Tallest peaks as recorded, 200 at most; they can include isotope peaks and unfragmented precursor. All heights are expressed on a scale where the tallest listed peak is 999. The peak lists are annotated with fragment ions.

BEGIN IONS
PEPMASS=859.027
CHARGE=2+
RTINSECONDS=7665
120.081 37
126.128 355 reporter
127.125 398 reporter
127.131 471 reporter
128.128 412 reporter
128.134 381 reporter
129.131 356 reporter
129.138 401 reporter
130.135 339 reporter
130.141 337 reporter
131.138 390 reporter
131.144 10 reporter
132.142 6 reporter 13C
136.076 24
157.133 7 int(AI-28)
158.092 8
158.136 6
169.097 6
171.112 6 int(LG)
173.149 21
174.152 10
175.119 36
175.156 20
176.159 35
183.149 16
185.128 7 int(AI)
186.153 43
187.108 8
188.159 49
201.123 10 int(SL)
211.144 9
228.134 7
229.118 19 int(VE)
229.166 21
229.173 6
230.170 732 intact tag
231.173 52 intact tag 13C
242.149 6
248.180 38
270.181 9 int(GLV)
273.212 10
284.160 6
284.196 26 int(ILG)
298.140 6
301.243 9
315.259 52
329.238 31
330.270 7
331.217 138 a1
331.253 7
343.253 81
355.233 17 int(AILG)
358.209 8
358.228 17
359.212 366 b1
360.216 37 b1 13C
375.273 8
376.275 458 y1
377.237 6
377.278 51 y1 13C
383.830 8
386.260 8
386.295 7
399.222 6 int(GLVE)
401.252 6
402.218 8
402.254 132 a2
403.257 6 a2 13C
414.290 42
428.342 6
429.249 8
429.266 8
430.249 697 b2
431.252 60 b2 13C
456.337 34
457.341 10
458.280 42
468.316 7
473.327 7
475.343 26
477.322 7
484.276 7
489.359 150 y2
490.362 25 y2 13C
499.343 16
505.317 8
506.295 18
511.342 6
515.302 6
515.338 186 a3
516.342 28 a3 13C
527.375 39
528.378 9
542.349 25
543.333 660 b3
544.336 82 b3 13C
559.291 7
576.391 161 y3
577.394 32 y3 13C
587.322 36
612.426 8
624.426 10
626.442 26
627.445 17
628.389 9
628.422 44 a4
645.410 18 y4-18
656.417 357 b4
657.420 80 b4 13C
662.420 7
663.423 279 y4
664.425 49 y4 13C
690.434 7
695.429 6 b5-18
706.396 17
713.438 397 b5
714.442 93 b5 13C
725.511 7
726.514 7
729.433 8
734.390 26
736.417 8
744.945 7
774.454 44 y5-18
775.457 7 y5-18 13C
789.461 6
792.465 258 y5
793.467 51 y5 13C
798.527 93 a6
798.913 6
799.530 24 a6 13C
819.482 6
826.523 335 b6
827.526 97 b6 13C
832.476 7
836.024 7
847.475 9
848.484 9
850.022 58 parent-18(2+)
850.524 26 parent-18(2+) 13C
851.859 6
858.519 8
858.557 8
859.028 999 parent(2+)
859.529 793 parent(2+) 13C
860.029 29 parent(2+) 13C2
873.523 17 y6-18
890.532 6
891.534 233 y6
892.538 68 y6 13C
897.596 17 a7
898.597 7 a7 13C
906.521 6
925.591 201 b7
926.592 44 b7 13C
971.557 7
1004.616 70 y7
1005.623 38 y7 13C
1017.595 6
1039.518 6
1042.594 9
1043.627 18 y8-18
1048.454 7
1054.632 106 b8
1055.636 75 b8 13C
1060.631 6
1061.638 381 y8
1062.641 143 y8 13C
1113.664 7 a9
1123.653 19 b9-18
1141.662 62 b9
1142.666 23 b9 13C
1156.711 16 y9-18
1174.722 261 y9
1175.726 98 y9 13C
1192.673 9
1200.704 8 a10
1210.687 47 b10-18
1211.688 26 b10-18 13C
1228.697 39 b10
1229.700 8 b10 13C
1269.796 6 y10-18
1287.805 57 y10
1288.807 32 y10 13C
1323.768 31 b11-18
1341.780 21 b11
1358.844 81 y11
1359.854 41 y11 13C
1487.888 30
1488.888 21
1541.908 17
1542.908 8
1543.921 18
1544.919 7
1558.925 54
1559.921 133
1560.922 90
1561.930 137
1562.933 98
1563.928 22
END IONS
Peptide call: [TMT6plex]-EAILGLVESSLK[TMT6plex] (prob. 99%)
Chemical formula: C72[13C]8H139N15[15N]2O23 | Intensity explained: 88% | Cleavages seen: 11 of 11 | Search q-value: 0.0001 | From protein: Probable tRNA N6-adenosine threonylcarbamoyltransferase (Tcs3, Q9VV41) | Protein's organism: Drosophila melanogaster | Precursor neutral mass: 1716.039 Da | Residues whose order the peaks leave open: none

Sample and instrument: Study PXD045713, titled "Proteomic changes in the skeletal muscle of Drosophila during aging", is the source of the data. Sample: Drosophila melanogaster. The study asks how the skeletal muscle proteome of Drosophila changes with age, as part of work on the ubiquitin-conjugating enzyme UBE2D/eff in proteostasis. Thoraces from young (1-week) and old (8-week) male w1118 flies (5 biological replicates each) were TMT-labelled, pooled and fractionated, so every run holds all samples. Recorded for this sample: run type: fraction series; strain: w1118; material: thorax (skeletal muscle), male; mixed conditions: age 1 week and 8 weeks; fraction: 6. Proteins were digested with trypsin. Instrument used: Orbitrap Fusion. Fragmentation used: HCD.